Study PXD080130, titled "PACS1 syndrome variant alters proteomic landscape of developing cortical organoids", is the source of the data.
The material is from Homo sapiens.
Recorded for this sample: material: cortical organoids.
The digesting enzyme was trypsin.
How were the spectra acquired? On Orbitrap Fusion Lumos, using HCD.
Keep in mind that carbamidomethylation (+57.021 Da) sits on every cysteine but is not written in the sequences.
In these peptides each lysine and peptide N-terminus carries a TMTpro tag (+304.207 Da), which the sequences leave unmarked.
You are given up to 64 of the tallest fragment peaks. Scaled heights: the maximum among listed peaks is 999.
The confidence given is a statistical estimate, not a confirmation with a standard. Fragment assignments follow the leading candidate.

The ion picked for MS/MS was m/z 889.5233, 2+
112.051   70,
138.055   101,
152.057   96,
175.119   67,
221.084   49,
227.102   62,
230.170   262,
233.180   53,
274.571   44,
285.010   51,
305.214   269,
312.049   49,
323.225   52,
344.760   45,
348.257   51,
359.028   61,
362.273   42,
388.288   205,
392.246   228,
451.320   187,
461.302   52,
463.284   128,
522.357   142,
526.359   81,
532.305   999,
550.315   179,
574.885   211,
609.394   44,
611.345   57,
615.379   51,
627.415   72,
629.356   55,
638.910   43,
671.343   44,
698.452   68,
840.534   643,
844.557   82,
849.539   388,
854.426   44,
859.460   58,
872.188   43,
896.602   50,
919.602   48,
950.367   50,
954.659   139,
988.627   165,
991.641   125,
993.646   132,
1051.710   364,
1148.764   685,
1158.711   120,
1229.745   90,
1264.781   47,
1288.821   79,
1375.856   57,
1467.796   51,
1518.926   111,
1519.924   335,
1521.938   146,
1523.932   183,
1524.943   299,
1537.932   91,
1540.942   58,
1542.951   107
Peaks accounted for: 451.32 [y1]; 522.36 [y2]; 954.66 [y3]; 1051.71 [y4]; 526.36 [y4^2]; 1148.76 [y5]; 574.89 [y5^2]; 392.25 [b1]; 463.28 [b2]; 609.39 [y6-H3PO4^2]; 1288.82 [y7-H3PO4]; 532.31 [b3-H3PO4]; 629.36 [b4-H3PO4]; 1158.71 [b6-H3PO4]; 1229.75 [b7-H3PO4]; 615.38 [b7-H3PO4^2]; 840.53 [precursor-H3PO4^2]; 627.42 [PPK internal]; 698.45 [PPKA internal]; 305.21 [cleaved tag]
Proposed peptides:
1) SAS(+79.97)PPKAK (very strong, 99%)
Modified residues: phosphorylation on S3; Calculated monoisotopic mass: 1777.0321 Da; Error: -0.0 ppm; Cleavages seen: 7 of 7; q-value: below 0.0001; Protein: DNA mismatch repair protein Msh6 (MSH6, P52701); Residues: 63-70